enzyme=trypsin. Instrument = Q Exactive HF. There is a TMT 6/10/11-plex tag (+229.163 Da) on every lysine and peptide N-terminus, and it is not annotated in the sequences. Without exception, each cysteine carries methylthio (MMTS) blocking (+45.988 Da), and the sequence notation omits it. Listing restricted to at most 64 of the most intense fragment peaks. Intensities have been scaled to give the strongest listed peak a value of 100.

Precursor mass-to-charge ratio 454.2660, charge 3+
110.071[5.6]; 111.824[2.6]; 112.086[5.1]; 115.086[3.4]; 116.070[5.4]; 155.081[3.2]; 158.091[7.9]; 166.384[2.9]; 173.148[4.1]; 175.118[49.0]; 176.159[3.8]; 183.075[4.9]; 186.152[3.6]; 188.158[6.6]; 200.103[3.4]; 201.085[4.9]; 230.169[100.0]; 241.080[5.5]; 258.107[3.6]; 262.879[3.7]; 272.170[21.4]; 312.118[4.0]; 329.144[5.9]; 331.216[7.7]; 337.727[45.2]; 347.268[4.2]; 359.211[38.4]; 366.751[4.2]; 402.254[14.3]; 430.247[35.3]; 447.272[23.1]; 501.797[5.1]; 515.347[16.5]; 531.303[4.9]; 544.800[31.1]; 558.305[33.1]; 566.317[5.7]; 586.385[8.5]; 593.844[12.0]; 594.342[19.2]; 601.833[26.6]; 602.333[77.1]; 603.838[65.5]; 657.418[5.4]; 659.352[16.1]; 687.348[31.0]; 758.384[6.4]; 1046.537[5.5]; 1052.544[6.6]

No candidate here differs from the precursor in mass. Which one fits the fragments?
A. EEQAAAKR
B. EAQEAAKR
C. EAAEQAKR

Candidate B. Matching b and y ions: 7 for A, 9 for B and 6 for C.

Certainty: confident, 98%
Peak identities: imm R-17 112.086, y1-17 158.091, y1 175.118, tag ion 230.169, internal AQE 329.144, a1 331.216, y4^2 337.727, b1 359.211, b2 430.247, y7^2 501.797, y2-17 515.347, b3 558.305, y3-17 586.385, b7^2 593.844, y4-17 657.418, a4 659.352, b4 687.348, b5 758.384